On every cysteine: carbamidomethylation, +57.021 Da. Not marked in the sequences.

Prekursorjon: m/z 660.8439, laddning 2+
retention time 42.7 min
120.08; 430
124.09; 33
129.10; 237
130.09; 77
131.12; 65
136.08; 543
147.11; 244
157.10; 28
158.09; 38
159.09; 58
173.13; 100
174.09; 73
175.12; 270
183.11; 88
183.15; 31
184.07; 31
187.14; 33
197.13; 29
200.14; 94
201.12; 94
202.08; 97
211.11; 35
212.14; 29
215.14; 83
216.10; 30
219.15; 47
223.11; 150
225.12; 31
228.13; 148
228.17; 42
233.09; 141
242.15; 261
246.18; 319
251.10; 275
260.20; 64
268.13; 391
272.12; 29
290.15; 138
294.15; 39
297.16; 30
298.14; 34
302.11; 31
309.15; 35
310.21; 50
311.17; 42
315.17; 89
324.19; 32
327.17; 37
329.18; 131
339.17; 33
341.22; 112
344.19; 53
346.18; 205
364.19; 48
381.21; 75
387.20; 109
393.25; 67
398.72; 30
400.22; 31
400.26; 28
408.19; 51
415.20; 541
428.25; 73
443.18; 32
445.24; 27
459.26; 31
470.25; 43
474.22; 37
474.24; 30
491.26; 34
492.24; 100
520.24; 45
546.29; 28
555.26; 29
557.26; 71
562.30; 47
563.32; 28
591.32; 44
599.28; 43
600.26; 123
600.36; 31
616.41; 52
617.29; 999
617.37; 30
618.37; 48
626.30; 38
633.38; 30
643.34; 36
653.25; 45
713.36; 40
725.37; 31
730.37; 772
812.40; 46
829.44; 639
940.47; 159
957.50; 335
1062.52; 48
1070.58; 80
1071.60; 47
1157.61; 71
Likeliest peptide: YSLQVLPTEDR (prob. 99%)
PTMs: none
Chemical formula: C58H93N15O20
Monoisotopic mass: 1319.6721 Da
Error: +0.8 ppm
Bond coverage: 9 of 10
Protein's organism: Homo sapiens
Precursor neutral mass: 1319.673 Da
Peak identities: {"immonium Y": 136.08, "y(1)-NH3+": 158.09, "int(SL-CO)": 173.13, "y(1)+": 175.12, "int(SL-H2O)": 183.11, "int(QV-CO)": 200.14, "int(SL)": 201.12, "a(2)+": 223.11, "int(QV)": 228.13, "b(2)-H2O+": 233.09, "int(LQ)": 242.15, "b(2)+": 251.10, "y(2)+": 290.15, "y(5)++": 309.15, "int(VLP)": 310.21, "int(SLQ-H2O)": 311.17, "int(SLQ)": 329.18, "int(LQV)": 341.22, "b(3)-H2O+": 346.18, "b(3)+": 364.19, "int(SLQV)": 428.25, "int(PTED)": 443.18, "y(8)-H2O++": 470.25, "b(4)-H2O+": 474.24, "b(4)+": 492.24, "y(4)+": 520.24, "a(5)+": 563.32, "b(5)+": 591.32, "y(5)-H2O+": 599.28, "y(5)-NH3+": 600.26, "y(5)+": 617.29, "y(6)+": 730.37, "y(7)+": 829.44, "y(8)-NH3+": 940.47, "y(8)+": 957.50, "y(9)+": 1070.58, "y(10)+": 1157.61}

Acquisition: The analysed material came from Homo sapiens. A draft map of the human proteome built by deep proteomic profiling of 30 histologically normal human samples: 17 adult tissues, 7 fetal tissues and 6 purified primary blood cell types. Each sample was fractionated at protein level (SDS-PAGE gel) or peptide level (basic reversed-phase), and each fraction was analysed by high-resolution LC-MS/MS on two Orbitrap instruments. The sample: clinical group: histologically normal; time: adult; material: monocytes; extract: basic reversed-phase peptide fractionation; method: basic reversed-phase fractionation, LTQ Orbitrap Elite; fraction: 11. Method used for fragmentation: HCD.